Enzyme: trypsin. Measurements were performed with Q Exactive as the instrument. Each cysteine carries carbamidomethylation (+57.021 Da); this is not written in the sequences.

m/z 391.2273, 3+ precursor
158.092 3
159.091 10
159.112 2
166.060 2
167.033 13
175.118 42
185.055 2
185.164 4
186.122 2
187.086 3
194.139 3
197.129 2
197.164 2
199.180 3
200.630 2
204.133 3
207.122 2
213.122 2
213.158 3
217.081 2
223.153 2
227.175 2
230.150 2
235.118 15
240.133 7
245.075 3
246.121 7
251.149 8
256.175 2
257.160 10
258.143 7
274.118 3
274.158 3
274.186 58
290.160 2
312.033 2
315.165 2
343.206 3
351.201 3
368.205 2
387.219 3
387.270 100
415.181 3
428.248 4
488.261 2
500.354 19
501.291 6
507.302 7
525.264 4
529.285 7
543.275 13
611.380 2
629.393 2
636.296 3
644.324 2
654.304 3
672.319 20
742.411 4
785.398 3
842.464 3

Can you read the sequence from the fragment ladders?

A precursor at m/z 391.2273 with charge 3+ means a neutral mass of 1170.660 Da.

y ladder, starting at 19.018 for water plus a proton, read from the C-terminus:
y1 175.118: +156.100 = R
y2 274.186: +99.068 = V
y3 387.270: +113.084 = L/I
y4 500.354: +113.084 = L/I
y5 629.393: +129.039 = E
Between the last y ion and the whole peptide (MH+): 542.27 = a gap, left open

b series (read from the N-terminus; start 1.007, a proton):
b2 258.143: +257.136 = possibly A + W, or E + K, or R + T
b3 315.165: +57.022 = G
b4 428.248: +113.083 = L/I
b5 543.275: +115.027 = D
b6 672.319: +129.044 = E
b7 785.398: +113.079 = L/I
The gap from the last b ion to the whole peptide (MH+, less water) is 368.26, which corresponds to a gap, left open

Together the steps give [257.136 Da]GLDELLVR, with each open stretch written as its mass. L is written for L/I.

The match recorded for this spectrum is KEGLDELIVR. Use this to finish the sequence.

KE accounts for the 257.136 gap (calc. 257.138).
The peptide's calculated mass is 1170.661 Da.

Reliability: very high, 99%
Labelled peaks: 158.092: y1-NH3, 175.118: y1, 185.164: internal IV-CO, 194.139: y3^2+, 199.180: internal LI-CO, 213.158: internal IV, 217.081: internal DE-CO, 227.175: internal LI, 230.150: a2, 240.133: b2-H2O, 245.075: internal DE, 256.175: y2-H2O, 257.160: y2-NH3, 258.143: b2, 274.186: y2, 315.165: b3, 387.270: y3, 415.181: internal EGLD, 428.248: b4, 500.354: y4, 525.264: b5-H2O, 543.275: b5, 611.380: y5-H2O, 629.393: y5, 644.324: a6, 654.304: b6-H2O, 672.319: b6, 785.398: b7